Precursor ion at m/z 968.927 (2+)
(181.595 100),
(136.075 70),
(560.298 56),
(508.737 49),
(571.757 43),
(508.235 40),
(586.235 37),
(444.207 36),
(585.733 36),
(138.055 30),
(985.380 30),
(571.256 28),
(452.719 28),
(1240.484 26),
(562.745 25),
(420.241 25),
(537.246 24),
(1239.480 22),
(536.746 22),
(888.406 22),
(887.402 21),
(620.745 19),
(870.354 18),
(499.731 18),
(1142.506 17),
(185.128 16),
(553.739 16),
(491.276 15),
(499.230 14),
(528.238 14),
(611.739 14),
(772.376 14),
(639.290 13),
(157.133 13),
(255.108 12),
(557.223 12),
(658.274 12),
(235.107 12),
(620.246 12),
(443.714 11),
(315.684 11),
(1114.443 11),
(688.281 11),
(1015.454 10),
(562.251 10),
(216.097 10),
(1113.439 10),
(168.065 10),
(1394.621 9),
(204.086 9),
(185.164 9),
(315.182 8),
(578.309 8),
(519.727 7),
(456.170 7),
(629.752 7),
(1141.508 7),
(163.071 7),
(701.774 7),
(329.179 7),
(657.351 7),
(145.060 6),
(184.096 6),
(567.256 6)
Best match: (tmtpro)-DAS(ph)PDDQGSYAVIAGS (99%)
Monoisotopic mass: 1935.8424 Da
Bonds covered: 7 of 15
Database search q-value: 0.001
Cleavage: one end was not made by the enzyme
Fragment matches: imm. Y (136.075), y2-H2O (145.060), y2 (163.071), y3-H2O (216.097), y4-H2O (329.179), b1 (420.241), int PDDQ (456.170), b2 (491.276), b3-H3PO4 (560.298), b4-H3PO4 (657.351), b3 (658.274), b5-H3PO4 (772.376), b5 (870.354), b6-H3PO4 (887.402), b6-H3PO4 M+1 (888.406), b6 (985.380), b7-H3PO4 (1015.454), b7 (1113.439), b7 M+1 (1114.443), b9-H2O (1239.480), b9-H2O M+1 (1240.484)

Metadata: Sample origin: Mus musculus. The sample: strain: Collaborative Cross strains (mixed in multiplex); material: heart; treatment: fasted 6 hours; extract: Fe-NTA phosphopeptide enrichment; multiplexed samples: male and female mice of 58 Collaborative Cross strains plus pooled reference. The protease used was trypsin. The peptide ions were fragmented by HCD.